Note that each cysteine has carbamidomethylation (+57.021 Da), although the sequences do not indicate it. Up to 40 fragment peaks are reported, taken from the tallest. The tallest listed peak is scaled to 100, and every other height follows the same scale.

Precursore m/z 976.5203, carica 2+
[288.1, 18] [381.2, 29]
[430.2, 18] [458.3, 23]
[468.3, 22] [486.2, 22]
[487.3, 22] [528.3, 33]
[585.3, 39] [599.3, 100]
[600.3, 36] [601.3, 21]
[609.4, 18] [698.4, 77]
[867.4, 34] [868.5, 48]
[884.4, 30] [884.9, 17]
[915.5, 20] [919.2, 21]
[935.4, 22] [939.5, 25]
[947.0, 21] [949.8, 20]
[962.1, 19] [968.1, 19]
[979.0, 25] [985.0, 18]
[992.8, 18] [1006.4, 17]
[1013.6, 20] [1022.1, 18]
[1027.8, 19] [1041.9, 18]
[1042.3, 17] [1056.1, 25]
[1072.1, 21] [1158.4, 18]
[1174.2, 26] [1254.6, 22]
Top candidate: LAMLGIVGCVAPELFFSK - 0.90
Mods: only the fixed ones
Matched intensity: 44%
Bonds covered: 8 of 17
Source protein: Chloroplast light-harvesting complex I protein (Lhca7, A8HPD3)
Position in protein: 23-40
Order taken from the database: L1-A2, M3-G5, G8-C9, V10-A11, P12-L14, F16-K18
Fragment annotation:
[288.1, 18] [a3] [381.2, 29] [y3]
[430.2, 18] [?] [458.3, 23] [a5]
[468.3, 22] [b5-H2O] [486.2, 22] [b5]
[487.3, 22] [?] [528.3, 33] [y4]
[585.3, 39] [?] [599.3, 100] [b6]
[600.3, 36] [b6 isotope] [601.3, 21] [?]
[609.4, 18] [?] [698.4, 77] [b7]
[867.4, 34] [y7] [868.5, 48] [?]
[884.4, 30] [y16 2+] [884.9, 17] [?]
[915.5, 20] [b9] [919.2, 21] [?]
[935.4, 22] [?] [939.5, 25] [?]
[947.0, 21] [?] [949.8, 20] [?]
[962.1, 19] [?] [968.1, 19] [?]
[979.0, 25] [?] [985.0, 18] [?]
[992.8, 18] [?] [1006.4, 17] [?]
[1013.6, 20] [?] [1022.1, 18] [?]
[1027.8, 19] [?] [1041.9, 18] [?]
[1042.3, 17] [?] [1056.1, 25] [?]
[1072.1, 21] [?] [1158.4, 18] [?]
[1174.2, 26] [?] [1254.6, 22] [y11]

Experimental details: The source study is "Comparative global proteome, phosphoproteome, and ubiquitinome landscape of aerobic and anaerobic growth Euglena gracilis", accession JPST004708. In terms of species, the sample is from Euglena gracilis. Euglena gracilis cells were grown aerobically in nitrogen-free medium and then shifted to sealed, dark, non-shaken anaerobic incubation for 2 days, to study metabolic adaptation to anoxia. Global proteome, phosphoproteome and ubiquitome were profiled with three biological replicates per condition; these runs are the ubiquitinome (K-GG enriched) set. Experimental condition: strain: NIES-48; material: cells; treatment: anaerobic (sealed, dark, no shaking, 2 days); medium: nitrogen-free modified Cramer-Myers medium pH 3.5; extract: K-epsilon-GG ubiquitin remnant peptide enrichment; method: timsTOF HT, 60 min gradient, DDA. Protein digestion was performed with trypsin. Fragment m/z values are accurate only to about 0.5.